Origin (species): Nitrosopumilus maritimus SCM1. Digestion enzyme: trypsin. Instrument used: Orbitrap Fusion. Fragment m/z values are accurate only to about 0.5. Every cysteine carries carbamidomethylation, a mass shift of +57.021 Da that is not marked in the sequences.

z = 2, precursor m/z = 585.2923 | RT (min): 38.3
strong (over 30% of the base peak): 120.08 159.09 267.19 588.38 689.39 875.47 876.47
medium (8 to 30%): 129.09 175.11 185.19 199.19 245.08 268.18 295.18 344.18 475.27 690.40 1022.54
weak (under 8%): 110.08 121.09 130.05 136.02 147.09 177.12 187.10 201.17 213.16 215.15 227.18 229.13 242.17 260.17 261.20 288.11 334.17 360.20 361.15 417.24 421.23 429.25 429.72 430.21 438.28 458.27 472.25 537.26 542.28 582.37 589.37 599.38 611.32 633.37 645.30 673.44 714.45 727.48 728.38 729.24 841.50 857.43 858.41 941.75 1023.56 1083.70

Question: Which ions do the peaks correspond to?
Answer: 175.11 y1 | 361.15 y3 | 475.27 y4 | 588.38 y5 | 689.39 y6 | 875.47 y7 | 438.28 y7^2+ | 1022.54 y8 | 295.18 b2 | 582.37 b4 | 344.18 y3-NH3 | 458.27 y4-NH3 | 857.43 y7-H2O | 267.19 a2 | 159.09 immonium W | 589.37 y5 iso1 | 690.40 y6 iso1 | 876.47 y7 iso1 | 1023.56 y8 iso1

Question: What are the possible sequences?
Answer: FFWTLNADR [very strong, 99%]

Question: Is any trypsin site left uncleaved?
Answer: None.